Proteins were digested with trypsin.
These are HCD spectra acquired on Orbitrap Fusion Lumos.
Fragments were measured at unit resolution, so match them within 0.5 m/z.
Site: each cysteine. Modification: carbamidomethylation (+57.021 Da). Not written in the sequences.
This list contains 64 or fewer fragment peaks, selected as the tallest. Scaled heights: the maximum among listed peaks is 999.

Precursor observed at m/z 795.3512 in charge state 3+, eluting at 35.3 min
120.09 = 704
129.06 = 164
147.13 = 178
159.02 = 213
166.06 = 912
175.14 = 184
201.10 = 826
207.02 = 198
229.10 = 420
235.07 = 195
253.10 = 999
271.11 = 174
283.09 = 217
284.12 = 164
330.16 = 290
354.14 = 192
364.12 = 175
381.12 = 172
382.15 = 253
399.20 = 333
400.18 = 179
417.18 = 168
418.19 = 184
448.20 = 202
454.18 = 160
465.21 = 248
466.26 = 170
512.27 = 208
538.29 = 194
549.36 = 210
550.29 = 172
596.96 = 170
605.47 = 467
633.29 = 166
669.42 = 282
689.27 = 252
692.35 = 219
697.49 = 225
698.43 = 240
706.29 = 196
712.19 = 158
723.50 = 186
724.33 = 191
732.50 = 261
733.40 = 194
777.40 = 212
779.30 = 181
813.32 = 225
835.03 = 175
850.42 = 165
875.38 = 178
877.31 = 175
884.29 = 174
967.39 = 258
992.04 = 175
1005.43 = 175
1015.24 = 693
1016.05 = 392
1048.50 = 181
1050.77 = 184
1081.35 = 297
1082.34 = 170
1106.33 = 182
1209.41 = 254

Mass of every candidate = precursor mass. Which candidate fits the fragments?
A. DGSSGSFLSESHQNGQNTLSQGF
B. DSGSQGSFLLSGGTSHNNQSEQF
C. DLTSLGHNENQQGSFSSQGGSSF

C = DLTSLGHNENQQGSFSSQGGSSF.

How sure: firm
Peak identities: [(120.09, "Imm-F"), (166.06, "y1"), (201.10, "a2"), (229.10, "b2"), (235.07, "y2-H2O"), (253.10, "y2"), (330.16, "b3"), (399.20, "b4-H2O"), (417.18, "b4"), (454.18, "y5"), (512.27, "b5-H2O"), (605.47, "b11++"), (669.42, "b12++"), (706.29, "b7-H2O"), (724.33, "b7"), (732.50, "b14-H2O++"), (967.39, "b9"), (1081.35, "b10"), (1082.34, "b10 isotope")]